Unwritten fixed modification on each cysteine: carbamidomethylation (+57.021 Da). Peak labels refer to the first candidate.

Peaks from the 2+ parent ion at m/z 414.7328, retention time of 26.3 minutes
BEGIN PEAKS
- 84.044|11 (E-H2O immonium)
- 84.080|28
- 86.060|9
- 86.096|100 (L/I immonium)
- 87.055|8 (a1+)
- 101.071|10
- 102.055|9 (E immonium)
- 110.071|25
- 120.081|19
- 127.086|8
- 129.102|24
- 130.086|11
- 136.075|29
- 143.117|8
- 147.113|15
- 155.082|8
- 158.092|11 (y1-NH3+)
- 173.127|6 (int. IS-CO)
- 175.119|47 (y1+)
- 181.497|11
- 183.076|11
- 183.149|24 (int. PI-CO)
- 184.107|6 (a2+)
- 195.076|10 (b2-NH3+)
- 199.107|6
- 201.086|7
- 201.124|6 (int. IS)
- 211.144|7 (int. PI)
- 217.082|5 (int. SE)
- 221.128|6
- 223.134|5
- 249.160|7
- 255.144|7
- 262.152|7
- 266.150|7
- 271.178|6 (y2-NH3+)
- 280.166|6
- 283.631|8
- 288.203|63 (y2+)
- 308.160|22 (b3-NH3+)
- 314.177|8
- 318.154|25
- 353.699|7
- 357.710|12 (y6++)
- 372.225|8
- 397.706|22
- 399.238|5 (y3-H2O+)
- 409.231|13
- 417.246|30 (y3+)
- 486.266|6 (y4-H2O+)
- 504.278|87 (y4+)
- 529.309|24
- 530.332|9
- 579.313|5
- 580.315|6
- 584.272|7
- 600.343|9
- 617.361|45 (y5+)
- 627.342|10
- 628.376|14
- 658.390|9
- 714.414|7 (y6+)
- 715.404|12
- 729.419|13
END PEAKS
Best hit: NPISEIR (confident, 99%)
Modified residues: none | Calculated mass: 827.4501 Da | Matched intensity: 52% | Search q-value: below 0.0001 | Source protein: Transmembrane protein (TGME49_205360, S8GDT3) | Species: Toxoplasma gondii | Observed mass: 827.451 Da | Order taken from the database: none

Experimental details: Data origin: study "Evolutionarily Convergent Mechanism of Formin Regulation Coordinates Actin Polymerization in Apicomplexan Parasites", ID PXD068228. This sample is of Toxoplasma gondii ME49 origin. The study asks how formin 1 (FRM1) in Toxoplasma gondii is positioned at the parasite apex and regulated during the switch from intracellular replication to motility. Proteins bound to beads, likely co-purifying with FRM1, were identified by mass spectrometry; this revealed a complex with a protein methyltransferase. Sample details: strain: ME49; extract: in-gel tryptic digest. The peptides result from digestion with trypsin. Recorded on Orbitrap Eclipse.